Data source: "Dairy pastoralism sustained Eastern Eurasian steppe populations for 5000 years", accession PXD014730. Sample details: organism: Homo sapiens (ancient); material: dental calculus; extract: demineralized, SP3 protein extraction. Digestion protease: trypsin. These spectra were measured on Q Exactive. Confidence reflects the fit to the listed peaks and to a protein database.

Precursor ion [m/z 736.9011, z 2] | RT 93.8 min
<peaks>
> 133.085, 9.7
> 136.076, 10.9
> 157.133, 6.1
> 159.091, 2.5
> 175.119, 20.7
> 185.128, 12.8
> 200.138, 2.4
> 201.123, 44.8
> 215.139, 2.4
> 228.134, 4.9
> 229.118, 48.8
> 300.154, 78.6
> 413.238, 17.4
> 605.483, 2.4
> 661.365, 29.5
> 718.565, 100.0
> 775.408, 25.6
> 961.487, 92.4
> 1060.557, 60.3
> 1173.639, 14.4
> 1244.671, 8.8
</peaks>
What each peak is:
961.49: y(7)
300.15: b(3)
1060.56: y(8)
229.12: b(2)
201.12: a(2)
661.37: y(5)
775.41: y(6)
175.12: y(1)
413.24: b(4)
1173.64: y(9)
185.13: IA internal
1244.67: y(10)
157.13: IA-CO internal
159.09: imm(W)
Hits:
#1 DIALVWNPEFLR	90%
#2 DLALVWNPEFLR	10%
Elemental formula: C70H105N17O18
Theoretical neutral mass: 1471.7823 Da
Intensity explained: 78%
Backbone bonds with an ion: 7 of 11